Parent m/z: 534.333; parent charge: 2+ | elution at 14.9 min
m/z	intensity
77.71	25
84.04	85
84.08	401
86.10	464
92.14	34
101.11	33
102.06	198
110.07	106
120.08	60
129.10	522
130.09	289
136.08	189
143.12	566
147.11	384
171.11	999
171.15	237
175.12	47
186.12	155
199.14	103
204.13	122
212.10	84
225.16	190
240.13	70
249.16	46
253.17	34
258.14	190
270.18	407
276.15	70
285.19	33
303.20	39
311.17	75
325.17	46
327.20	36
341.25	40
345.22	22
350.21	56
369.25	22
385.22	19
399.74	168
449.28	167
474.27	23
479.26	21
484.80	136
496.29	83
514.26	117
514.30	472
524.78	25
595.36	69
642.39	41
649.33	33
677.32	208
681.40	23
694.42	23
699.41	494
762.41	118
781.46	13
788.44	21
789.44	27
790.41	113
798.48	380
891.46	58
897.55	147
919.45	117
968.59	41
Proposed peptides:
1. VAVVGKPNVGK (0.99)
Modifications: none | Share of listed intensity explained: 69% | Bonds covered: 9 of 10 | Precursor neutral mass: 1066.651 Da | Stretches of unproven order: P7-N8
Matched peaks: 147.11 [y(1)]; 204.13 [y(2)]; 303.20 [y(3)]; 514.30 [y(5)]; 642.39 [y(6)]; 699.41 [y(7)]; 350.21 [y(7)(2+)]; 798.48 [y(8)]; 399.74 [y(8)(2+)]; 897.55 [y(9)]; 449.28 [y(9)(2+)]; 968.59 [y(10)]; 484.80 [y(10)(2+)]; 171.11 [b(2)]; 270.18 [b(3)]; 369.25 [b(4)]; 129.10 [y(1)-18]; 130.09 [y(1)-17]; 186.12 [y(2)-18]; 285.19 [y(3)-18]; 143.12 [a(2)]; 341.25 [a(4)]; 171.15 [VV-28 internal]; 199.14 [VV internal]; 212.10 [PN internal]; 311.17 [PNV internal]; 327.20 [AVVG internal]; 84.08 [K-17 immonium]; 101.11 [K immonium]

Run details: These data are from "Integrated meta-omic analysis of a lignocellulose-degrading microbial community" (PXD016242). Sample conditions: organism: SEM1b microbial consortium (Ruminiclostridium thermocellum, Coprothermobacter proteolyticus, Methanothermobacter thermautotrophicus and others); material: cells from culture; medium: spruce cellulose medium; time: 23 h. Digestion protease: trypsin. Which instrument and fragmentation? Q Exactive and HCD.